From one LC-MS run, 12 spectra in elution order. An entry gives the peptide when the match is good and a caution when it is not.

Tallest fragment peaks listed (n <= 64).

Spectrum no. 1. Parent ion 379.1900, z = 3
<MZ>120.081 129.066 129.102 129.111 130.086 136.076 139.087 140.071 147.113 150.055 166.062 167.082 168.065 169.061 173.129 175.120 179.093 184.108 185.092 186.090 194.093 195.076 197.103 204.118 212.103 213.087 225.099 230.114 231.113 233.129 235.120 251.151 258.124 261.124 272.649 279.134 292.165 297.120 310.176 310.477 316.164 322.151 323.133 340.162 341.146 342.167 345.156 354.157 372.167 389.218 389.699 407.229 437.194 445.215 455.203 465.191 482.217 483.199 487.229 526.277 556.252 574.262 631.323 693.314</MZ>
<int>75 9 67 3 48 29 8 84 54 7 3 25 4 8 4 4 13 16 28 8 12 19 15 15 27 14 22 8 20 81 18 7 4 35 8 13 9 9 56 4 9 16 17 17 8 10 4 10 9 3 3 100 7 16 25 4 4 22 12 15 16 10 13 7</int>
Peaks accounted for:
- imm. F, 120.081
- y1-H2O, 129.102
- y1-NH3, 130.086
- imm. Y, 136.076
- y1, 147.113
- int. SH-CO, 197.103
- y3²⁺, 204.118
- b2-H2O, 212.103
- b2-NH3, 213.087
- int. SH, 225.099
- b2, 230.114
- int. PY-CO, 233.129
- int. HP, 235.120
- int. PY, 261.124
- y4²⁺, 272.649
- y2-H2O, 292.165
- y2, 310.176
- y5²⁺, 316.164
- int. SHP, 322.151
- b3-H2O, 340.162
- b3-NH3, 341.146
- int. FSH-H2O, 354.157
- int. FSH, 372.167
- y3-H2O, 389.218
- y6²⁺, 389.699
- y3, 407.229
- y7-NH3²⁺, 445.215
- b4-H2O, 487.229
- y4-H2O, 526.277
- b5-H2O, 574.262
- y5, 631.323
Rank 1: QTQFSHPYK (99%)
Modifications: none
Bonds covered: 7 of 8
Protein match: Oligopeptide/dipeptide ABC transporter, ATP-binding protein (TDE_1068, F7IU52)
Taxon: Treponema denticola

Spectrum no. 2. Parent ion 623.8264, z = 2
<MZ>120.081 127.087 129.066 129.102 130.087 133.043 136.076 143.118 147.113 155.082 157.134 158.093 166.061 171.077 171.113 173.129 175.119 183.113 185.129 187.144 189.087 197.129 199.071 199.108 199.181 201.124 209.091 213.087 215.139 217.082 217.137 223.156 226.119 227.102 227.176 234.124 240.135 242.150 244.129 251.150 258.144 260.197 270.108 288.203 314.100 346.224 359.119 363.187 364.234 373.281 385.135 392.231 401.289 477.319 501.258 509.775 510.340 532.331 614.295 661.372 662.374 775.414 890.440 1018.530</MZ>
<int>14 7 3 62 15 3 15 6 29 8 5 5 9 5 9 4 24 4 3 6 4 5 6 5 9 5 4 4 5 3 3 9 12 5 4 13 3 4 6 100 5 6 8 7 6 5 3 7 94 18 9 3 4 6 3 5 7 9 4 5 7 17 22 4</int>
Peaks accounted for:
- y1-NH3, 158.093
- y1, 175.119
- a2, 201.124
- y2, 288.203
- y3, 401.289
- y8-NH3²⁺, 501.258
- y8²⁺, 509.775
- y4, 532.331
- y5, 661.372
- y6, 775.414
- y7, 890.440
- y8, 1018.530
Rank 1: LDKDNEMILR (99%)
Modifications: none
Bonds covered: 8 of 9
Protein match: Tyrosine--tRNA ligase (tyrS, Q73PD8)
Taxon: Treponema denticola

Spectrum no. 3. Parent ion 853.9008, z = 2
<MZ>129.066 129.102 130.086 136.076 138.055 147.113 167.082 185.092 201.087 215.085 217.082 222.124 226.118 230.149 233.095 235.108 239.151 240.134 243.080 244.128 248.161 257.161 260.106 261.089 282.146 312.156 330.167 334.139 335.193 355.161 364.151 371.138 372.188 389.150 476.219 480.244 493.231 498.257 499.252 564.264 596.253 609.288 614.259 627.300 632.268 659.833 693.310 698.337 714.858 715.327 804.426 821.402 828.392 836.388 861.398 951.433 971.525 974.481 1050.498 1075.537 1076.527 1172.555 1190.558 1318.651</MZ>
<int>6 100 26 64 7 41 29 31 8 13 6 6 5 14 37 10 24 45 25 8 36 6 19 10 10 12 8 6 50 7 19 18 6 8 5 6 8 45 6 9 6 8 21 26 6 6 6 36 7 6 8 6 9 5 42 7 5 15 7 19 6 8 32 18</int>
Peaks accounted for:
- y1-H2O, 129.102
- y1-NH3, 130.086
- imm. Y, 136.076
- y1, 147.113
- int. AE, 201.087
- int. DT, 217.082
- y2-H2O, 230.149
- a2, 233.095
- int. YA, 235.108
- b2-H2O, 243.080
- int. KD, 244.128
- y2, 248.161
- int. QK, 257.161
- int. MQ, 260.106
- b2, 261.089
- int. DTL-H2O, 312.156
- int. DTL, 330.167
- y3, 335.193
- int. YAE, 364.151
- b3-H2O, 371.138
- int. QKD, 372.188
- b3, 389.150
- y4-H2O, 480.244
- int. DTLY, 493.231
- y4, 498.257
- y5-H2O, 609.288
- b5-H2O, 614.259
- y5, 627.300
- b5, 632.268
- y11²⁺, 659.833
- y6, 698.337
- y12-H2O²⁺, 714.858
- b7-H2O, 828.392
- y7, 861.398
- y8, 974.481
- y9, 1075.537
- y10-H2O, 1172.555
- y10, 1190.558
- y11, 1318.651
Rank 1: EMQKDTLYAEYSTK (99%)
Modifications: none
Bonds covered: 12 of 13
Protein match: Transcription termination/antitermination protein NusA (nusA, Q73NP5)
Taxon: Treponema denticola

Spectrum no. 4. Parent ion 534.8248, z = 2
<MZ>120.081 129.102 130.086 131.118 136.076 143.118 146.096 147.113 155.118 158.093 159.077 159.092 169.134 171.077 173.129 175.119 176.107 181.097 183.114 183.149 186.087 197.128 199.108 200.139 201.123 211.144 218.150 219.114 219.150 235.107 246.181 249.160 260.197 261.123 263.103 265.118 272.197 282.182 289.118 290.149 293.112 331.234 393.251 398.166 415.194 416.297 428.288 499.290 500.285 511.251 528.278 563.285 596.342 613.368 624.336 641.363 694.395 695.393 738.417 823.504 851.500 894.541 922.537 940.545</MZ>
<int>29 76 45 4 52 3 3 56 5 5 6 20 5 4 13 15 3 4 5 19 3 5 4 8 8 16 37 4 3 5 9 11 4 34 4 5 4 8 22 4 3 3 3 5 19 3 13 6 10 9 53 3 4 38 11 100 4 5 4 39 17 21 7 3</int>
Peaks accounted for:
- y1-H2O, 129.102
- y1-NH3, 130.086
- y1, 147.113
- int. IP-CO, 183.149
- y2-H2O, 200.139
- y2-NH3, 201.123
- int. IP, 211.144
- y2, 218.150
- int. PLA, 282.182
- y3, 331.234
- b3-NH3, 398.166
- b3, 415.194
- y4, 428.288
- a4, 500.285
- b4-NH3, 511.251
- b4, 528.278
- a5, 613.368
- b5-NH3, 624.336
- b5, 641.363
- b6, 738.417
- a7, 823.504
- b7, 851.500
- a8, 894.541
- b8, 922.537
Rank 1: REELIPLAK (99%)
Modifications: none
Bonds covered: 6 of 8
Protein match: Inner membrane protein (TDE_1436, Q73MS1)
Taxon: Treponema denticola

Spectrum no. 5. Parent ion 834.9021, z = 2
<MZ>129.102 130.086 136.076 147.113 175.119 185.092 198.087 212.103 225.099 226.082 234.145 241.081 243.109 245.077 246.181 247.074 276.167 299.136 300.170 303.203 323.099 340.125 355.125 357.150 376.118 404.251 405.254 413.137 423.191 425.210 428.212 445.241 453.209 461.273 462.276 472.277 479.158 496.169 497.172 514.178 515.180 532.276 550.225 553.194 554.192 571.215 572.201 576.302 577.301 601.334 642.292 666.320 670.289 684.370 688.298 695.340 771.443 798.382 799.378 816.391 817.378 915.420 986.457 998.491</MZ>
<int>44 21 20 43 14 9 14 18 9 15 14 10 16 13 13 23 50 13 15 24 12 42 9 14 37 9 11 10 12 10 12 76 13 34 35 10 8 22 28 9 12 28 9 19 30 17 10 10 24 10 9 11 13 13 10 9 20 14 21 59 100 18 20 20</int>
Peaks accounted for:
- y1-H2O, 129.102
- y1-NH3, 130.086
- imm. Y, 136.076
- y1, 147.113
- b2-H2O, 225.099
- b2-NH3, 226.082
- y2, 234.145
- b2, 243.109
- int. SPN, 299.136
- b3-NH3, 340.125
- b3, 357.150
- y4-NH3, 428.212
- y4, 445.241
- b4-NH3, 453.209
- y5, 532.276
- b6-NH3, 666.320
- y6, 695.340
- y8, 915.420
- y9, 986.457
Rank 1: QNNLNVAGYYSPNSK (99%)
Modifications: none
Bonds covered: 9 of 14
Protein match: ATP:guanido phosphotransferase domain protein (TDE_2037, Q73L28)
Taxon: Treponema denticola

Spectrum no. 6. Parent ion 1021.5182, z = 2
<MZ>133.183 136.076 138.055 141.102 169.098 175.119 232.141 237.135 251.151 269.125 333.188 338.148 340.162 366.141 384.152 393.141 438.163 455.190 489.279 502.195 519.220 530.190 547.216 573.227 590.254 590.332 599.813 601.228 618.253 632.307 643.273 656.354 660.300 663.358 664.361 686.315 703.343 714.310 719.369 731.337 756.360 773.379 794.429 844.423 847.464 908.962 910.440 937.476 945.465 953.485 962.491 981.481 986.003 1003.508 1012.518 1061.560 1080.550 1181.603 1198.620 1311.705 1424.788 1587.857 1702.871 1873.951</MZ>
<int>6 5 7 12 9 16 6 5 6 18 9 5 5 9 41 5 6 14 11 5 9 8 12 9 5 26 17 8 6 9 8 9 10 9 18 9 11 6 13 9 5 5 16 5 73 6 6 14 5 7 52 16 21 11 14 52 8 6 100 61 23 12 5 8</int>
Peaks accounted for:
- imm. Y, 136.076
- a2, 141.102
- b2, 169.098
- y1, 175.119
- y2, 232.141
- int. HV, 237.135
- int. LH, 251.151
- int. PGN, 269.125
- y3, 333.188
- b4, 340.162
- int. PGND, 384.152
- int. NDY, 393.141
- b5-NH3, 438.163
- b5, 455.190
- y5, 489.279
- int. PGNDY, 547.216
- a6, 590.254
- y6, 590.332
- y11²⁺, 599.813
- b6-NH3, 601.228
- b6, 618.253
- y12²⁺, 656.354
- int. PGNDYL, 660.300
- a7, 703.343
- b7-NH3, 714.310
- y7, 719.369
- b7, 731.337
- y14²⁺, 794.429
- b8, 844.423
- y8, 847.464
- y16²⁺, 908.962
- y17²⁺, 937.476
- y9-NH3, 945.465
- a9, 953.485
- y9, 962.491
- b9, 981.481
- y18²⁺, 986.003
- precursor-H2O²⁺, 1012.518
- y10, 1061.560
- b10, 1080.550
- y11-NH3, 1181.603
- y11, 1198.620
- y12, 1311.705
- y13, 1424.788
- y14, 1587.857
- y15, 1702.871
- y17, 1873.951
Rank 1: APGNDYLLHVDKETGVTGR (99%)
Modifications: none
Bonds covered: 17 of 18
Protein match: Pathogen-specific surface antigen, putative (TDE_1511, Q73MJ7)
Taxon: Treponema denticola

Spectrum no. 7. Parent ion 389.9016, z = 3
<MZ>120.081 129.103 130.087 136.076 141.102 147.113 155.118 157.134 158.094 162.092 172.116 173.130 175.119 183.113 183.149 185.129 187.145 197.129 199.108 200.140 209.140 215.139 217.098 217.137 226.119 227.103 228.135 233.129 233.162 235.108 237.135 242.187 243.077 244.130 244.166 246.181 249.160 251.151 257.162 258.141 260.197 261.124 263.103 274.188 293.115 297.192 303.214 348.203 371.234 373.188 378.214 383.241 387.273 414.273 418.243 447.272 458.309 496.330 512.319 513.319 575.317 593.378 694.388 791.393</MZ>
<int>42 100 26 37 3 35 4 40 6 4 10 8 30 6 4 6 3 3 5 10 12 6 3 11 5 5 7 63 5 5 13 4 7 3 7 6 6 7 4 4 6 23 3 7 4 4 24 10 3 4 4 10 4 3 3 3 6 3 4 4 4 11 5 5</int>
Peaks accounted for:
- imm. F, 120.081
- y1-H2O, 129.103
- y1-NH3, 130.087
- y1, 147.113
- a2, 157.134
- b2, 185.129
- y2, 246.181
- y5²⁺, 297.192
- int. PLH, 348.203
- y3, 383.241
- int. PLHV, 447.272
- y4, 496.330
- b5, 575.317
- y5, 593.378
Rank 1: ALKFDPLHVK (99%)
Modifications: none
Bonds covered: 6 of 9
Protein match: TPR domain protein (TDE_1348, Q73N08)
Taxon: Treponema denticola

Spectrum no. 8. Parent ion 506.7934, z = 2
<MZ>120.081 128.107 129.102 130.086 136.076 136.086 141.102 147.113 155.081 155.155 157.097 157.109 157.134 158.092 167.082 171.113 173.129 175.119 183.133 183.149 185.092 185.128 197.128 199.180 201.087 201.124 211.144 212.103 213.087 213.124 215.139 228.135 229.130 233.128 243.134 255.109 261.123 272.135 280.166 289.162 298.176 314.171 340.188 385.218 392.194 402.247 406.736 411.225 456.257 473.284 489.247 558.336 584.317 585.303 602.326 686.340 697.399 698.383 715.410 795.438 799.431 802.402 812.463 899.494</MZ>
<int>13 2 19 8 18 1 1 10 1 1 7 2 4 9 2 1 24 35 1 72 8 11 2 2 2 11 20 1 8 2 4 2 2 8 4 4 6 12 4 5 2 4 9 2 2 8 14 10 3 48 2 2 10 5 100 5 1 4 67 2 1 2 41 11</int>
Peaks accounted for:
- int. SP-CO, 157.097
- y1-H2O, 157.109
- int. AI-CO, 157.134
- y1-NH3, 158.092
- int. SP-H2O, 167.082
- a2, 173.129
- y1, 175.119
- int. PL-CO, 183.149
- int. SP, 185.092
- int. AI, 185.128
- int. EA, 201.087
- b2, 201.124
- int. PL, 211.144
- int. LE-CO, 215.139
- int. IN, 228.135
- int. LE, 243.134
- y2-NH3, 272.135
- b3-H2O, 280.166
- y2, 289.162
- b3, 298.176
- int. LEA, 314.171
- int. PLE, 340.188
- y3-NH3, 385.218
- y3, 402.247
- y7²⁺, 406.736
- int. PLEA, 411.225
- y4-NH3, 456.257
- y4, 473.284
- y5-H2O, 584.317
- y5-NH3, 585.303
- y5, 602.326
- y6-H2O, 697.399
- y6-NH3, 698.383
- y6, 715.410
- y7-NH3, 795.438
- y7, 812.463
- y8, 899.494
Rank 1: ISPLEAINR (99%)
Modifications: none
Bonds covered: 8 of 8
Protein match: ABC transporter, permease protein, putative (TDE_1851, Q73LL1)
Taxon: Treponema denticola

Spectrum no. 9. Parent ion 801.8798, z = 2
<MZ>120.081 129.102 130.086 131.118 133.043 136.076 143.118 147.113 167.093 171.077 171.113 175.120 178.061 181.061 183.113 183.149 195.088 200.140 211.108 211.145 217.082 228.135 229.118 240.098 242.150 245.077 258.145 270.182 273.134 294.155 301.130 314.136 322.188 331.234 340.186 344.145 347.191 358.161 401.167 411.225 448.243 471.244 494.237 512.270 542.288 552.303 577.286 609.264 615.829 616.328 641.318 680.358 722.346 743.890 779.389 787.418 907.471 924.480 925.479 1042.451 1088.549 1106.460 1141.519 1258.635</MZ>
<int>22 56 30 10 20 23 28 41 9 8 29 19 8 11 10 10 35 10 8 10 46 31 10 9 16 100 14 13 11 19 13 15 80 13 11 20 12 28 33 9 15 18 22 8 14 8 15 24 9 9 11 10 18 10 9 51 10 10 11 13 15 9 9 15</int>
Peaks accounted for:
- y1-H2O, 129.102
- y1-NH3, 130.086
- imm. Y, 136.076
- a2, 143.118
- y1, 147.113
- b2, 171.113
- b3, 270.182
- y3, 411.225
- y9-CH4SO, 1042.451
- y9, 1106.460
- y10-CH4SO, 1141.519
Rank 1: GIVQVSM(ox)NMTDYTK (55%); or GIVQVSMNM(ox)TDYTK (30%)
The site of the modification is ambiguous.
Protein match: glutamate formimidoyltransferase (TDE_0296, Q73QZ7)
Taxon: Treponema denticola

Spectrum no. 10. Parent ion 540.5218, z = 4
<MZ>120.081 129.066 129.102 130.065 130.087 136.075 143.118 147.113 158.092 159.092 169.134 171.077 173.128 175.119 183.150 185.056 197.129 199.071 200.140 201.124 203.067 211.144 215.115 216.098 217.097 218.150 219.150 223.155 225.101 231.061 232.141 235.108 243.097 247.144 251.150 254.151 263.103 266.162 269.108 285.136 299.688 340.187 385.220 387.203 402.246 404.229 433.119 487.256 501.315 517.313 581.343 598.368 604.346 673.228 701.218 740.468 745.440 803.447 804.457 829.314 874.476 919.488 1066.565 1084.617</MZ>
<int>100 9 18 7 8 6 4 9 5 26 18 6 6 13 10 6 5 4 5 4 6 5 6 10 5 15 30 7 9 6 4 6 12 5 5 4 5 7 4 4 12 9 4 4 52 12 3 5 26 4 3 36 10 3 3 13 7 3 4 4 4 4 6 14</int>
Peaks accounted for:
- imm. F, 120.081
- y1-NH3, 158.092
- int. PV-CO, 169.134
- y1, 175.119
- int. PL-CO, 183.150
- int. DS-H2O, 185.056
- int. PV, 197.129
- int. DS, 203.067
- int. PL, 211.144
- y2-NH3, 215.115
- a2, 219.150
- int. DD, 231.061
- y2, 232.141
- int. FD-CO, 235.108
- b2, 247.144
- int. PVG, 254.151
- int. FD, 263.103
- int. HK, 266.162
- int. MH, 269.108
- y6²⁺, 299.688
- int. PLE, 340.187
- y4-NH3, 385.220
- y4, 402.246
- int. DDSD, 433.119
- int. PLEF, 487.256
- y5, 501.315
- y6-NH3, 581.343
- y6, 598.368
- y7, 745.440
- y8, 874.476
- y10, 1084.617
Rank 1: VFDDSDMHKPLEFPVGLGR (99%)
Modifications: none
Bonds covered: 9 of 18
Protein match: peptidylprolyl isomerase (TDE_2391, Q73JM6)
Taxon: Treponema denticola
Looks chimeric with: TNLSHFDSLSLWAK [z=3] - y1 147.113, b2 216.098, y2 218.150, y3 404.229, y4 517.313, y5 604.346, y8 919.488, y9 1066.565

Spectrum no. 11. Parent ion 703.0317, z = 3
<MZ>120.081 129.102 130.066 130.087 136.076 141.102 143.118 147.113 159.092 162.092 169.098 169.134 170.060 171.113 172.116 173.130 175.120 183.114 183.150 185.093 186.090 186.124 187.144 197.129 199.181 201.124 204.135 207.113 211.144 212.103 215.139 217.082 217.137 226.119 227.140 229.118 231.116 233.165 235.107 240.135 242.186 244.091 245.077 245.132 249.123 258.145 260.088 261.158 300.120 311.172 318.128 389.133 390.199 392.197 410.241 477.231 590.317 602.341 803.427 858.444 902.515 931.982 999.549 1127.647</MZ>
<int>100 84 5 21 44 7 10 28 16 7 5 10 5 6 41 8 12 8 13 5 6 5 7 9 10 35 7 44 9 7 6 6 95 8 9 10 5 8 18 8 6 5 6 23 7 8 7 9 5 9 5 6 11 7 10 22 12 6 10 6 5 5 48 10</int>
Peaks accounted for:
- imm. F, 120.081
- y1-H2O, 129.102
- y1-NH3, 130.087
- y1, 147.113
- int. PV-CO, 169.134
- int. SL-CO, 173.130
- int. SL-H2O, 183.114
- int. PV, 197.129
- int. SL, 201.124
- int. FS-CO, 207.113
- int. ES, 217.082
- a2, 217.137
- int. FS, 235.107
- int. LK, 242.186
- int. GGE, 244.091
- int. DE, 245.077
- b2, 245.132
- y2-H2O, 258.145
- int. SGD, 260.088
- int. PVN, 311.172
- int. SGDE, 389.133
- y4, 390.199
- b3, 392.197
- int. PVNV, 410.241
- y5, 477.231
- y6, 590.317
- y8, 803.427
- y17²⁺, 858.444
- y18²⁺, 931.982
- y10, 999.549
- y11, 1127.647
Rank 1: MLFSGDESLKPVNVLSGGEK (90%)
Modifications: none
Bonds covered: 9 of 19
Protein match: Probable ATP-binding protein YbiT (TDE_1592, Q73MB7)
Taxon: Treponema denticola

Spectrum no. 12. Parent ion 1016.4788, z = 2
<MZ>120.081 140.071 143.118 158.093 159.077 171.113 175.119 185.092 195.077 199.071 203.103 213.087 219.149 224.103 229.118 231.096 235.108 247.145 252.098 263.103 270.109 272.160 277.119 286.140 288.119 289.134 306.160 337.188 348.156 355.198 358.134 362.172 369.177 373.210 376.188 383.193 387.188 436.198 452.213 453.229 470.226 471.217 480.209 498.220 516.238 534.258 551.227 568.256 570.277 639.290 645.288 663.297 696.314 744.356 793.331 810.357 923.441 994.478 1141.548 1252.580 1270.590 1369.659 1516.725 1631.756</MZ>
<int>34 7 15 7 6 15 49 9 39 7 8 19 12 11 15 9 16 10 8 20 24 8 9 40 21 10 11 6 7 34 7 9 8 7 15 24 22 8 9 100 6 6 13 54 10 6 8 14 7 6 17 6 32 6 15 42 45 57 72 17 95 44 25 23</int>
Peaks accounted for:
- imm. F, 120.081
- int. GL-CO, 143.118
- y1-NH3, 158.093
- int. TG, 159.077
- int. GL, 171.113
- y1, 175.119
- a2, 203.103
- b2-H2O, 213.087
- int. FV-CO, 219.149
- int. LD, 229.118
- b2, 231.096
- int. DF-CO, 235.108
- int. FV, 247.145
- int. DF, 263.103
- b3-H2O, 270.109
- int. TGL, 272.160
- int. EF, 277.119
- int. GLD, 286.140
- b3, 288.119
- y2-NH3, 289.134
- y2, 306.160
- int. EFA, 348.156
- int. NGAD, 358.134
- int. DFV, 362.172
- int. LDF, 376.188
- b4-H2O, 383.193
- int. TGLD, 387.188
- y3-NH3, 436.198
- y3, 453.229
- b5-H2O, 498.220
- y4-NH3, 551.227
- y4, 568.256
- y5, 639.290
- b6-H2O, 645.288
- b6, 663.297
- y6, 696.314
- b7-H2O, 744.356
- y7-NH3, 793.331
- y7, 810.357
- y8, 923.441
- y9, 994.478
- y10, 1141.548
- y11-H2O, 1252.580
- y11, 1270.590
- y12, 1369.659
- y13, 1516.725
- y14, 1631.756
Rank 1: ETGLDFVEFALNGADFMR (99%)
Modifications: none
Bonds covered: 16 of 17
Protein match: Conserved domain protein (TDE_1664, Q73M46)
Taxon: Treponema denticola

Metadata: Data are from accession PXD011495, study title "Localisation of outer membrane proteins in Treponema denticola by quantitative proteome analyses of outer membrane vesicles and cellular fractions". The sample derives from Treponema denticola ATCC 35405. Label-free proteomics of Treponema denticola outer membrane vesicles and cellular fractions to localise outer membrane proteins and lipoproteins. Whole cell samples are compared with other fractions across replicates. The sample: strain: ATCC 35405. The digestion used trypsin. Instrument used: Q Exactive. Fragmentation used: HCD.